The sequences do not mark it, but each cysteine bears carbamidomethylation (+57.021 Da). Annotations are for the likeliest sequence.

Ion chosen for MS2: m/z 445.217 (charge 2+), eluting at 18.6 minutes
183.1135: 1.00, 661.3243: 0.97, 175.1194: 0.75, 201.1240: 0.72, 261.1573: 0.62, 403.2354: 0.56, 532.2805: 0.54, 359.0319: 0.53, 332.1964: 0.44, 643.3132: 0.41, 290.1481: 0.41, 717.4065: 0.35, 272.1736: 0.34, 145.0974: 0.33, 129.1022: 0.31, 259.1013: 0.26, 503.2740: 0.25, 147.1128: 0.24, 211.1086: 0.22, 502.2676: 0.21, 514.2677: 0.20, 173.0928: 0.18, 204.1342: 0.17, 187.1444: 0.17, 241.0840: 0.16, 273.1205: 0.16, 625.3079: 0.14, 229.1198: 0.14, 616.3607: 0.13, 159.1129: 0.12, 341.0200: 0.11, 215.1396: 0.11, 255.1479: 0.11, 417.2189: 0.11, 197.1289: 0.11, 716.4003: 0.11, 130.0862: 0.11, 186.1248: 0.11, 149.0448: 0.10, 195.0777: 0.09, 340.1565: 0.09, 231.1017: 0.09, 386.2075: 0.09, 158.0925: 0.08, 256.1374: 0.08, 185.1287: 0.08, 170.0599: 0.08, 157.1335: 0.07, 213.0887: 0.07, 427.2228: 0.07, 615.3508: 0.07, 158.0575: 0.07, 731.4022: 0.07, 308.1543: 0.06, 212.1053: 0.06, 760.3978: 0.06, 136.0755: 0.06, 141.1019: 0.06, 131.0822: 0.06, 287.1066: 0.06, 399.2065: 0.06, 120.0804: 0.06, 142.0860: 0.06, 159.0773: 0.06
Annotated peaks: 158.0925 [y1-NH3] | 175.1194 [y1] | 201.1240 [a2] | 211.1086 [b2-H2O] | 229.1198 [b2] | 273.1205 [y2-NH3] | 290.1481 [y2] | 340.1565 [b3-H2O] | 386.2075 [y3-NH3] | 403.2354 [y3] | 514.2677 [y4-H2O] | 532.2805 [y4] | 643.3132 [y5-H2O] | 661.3243 [y5] | 760.3978 [y6]
Matches:
1. EVEEIDR 99%
Modified residues: none
Formula: C36H60N10O16
Calculated mass: 888.4189 Da
Species: Mus musculus
Measured neutral mass: 888.419 Da
Stretches of unproven order: none

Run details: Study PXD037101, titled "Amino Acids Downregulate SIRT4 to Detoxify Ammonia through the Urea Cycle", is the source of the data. Source species: Mus musculus. The sample: material: liver; extract: carbamyl-lysine peptide immunoenrichment. Proteolysis: trypsin. Acquisition: HCD on Orbitrap Fusion Lumos.